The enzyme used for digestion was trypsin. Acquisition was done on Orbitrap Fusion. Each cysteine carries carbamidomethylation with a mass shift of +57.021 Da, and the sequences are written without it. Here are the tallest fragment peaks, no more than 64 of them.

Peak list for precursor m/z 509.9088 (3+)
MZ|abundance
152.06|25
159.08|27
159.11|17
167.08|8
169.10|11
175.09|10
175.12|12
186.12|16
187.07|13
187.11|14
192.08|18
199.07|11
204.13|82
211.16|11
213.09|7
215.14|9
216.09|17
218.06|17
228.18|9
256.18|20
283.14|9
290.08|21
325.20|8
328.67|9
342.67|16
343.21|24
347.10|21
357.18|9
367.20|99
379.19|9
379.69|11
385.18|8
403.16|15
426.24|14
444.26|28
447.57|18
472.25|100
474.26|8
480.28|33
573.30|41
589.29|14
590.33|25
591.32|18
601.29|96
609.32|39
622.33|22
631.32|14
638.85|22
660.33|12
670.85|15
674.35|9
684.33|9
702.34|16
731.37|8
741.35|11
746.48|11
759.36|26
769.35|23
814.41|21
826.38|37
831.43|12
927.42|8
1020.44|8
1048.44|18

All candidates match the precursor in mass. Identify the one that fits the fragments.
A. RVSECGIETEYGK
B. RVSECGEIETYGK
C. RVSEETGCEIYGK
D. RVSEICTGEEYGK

C, peptide RVSEETGCEIYGK. Matched b and y ions: 5 for A, 5 for B, 15 for C and 5 for D.

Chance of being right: 0.99
Peak assignments: int. TG 159.08, y2-18 186.12, y2-17 187.11, y2 204.13, int. GC 218.06, a2 228.18, b2 256.18, int. CE 290.08, b3-18 325.20, b6-18^2 342.67, b3 343.21, int. GCE 347.10, y3 367.20, y6^2 385.18, int. CEI 403.16, a4 444.26, b4 472.25, y4 480.28, a5 573.30, y5-18 591.32, b5 601.29, y5 609.32, a6 674.35, b6-18 684.33, b6 702.34, a7 731.37, b7-18 741.35, b7 759.36, y6 769.35, y7 826.38, y8 927.42, a9 1020.44, b9 1048.44
Probable second peptide in the scan: AMGPADEVAR [z=2] - y1 175.12, y4 474.26, y5 589.29, y6 660.33, y8 814.41